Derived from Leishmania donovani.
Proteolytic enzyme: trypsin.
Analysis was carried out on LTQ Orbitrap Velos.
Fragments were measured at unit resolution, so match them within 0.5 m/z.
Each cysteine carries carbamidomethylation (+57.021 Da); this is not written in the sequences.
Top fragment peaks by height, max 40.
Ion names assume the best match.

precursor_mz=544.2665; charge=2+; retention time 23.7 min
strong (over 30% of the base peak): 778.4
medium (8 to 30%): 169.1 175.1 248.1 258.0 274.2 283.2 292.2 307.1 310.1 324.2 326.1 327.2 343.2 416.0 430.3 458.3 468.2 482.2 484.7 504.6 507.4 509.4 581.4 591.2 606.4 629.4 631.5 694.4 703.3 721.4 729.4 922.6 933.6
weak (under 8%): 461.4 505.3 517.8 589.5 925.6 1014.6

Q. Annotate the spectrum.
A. 307.1 [y2 +CK], 507.4 [y4 +LS], 606.4 [y5 +V], 721.4 [y6 +D], 778.4 [y7 +G], 458.3 [y8++ +H], 310.1 [b3 +ATH], 482.2 [b5 +GD], 581.4 [b6 +V], 694.4 [b7 +L], 589.5 [y5-NH3], 292.2 [b3-H2O]

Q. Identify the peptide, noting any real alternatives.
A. ATHGDVLSCK
Confidence: very strong
Alternatives: n/a

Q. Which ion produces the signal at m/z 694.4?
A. m/z 694.4 is identified as b7, representing the first 7 residues (ATHGDVL), charge 1+.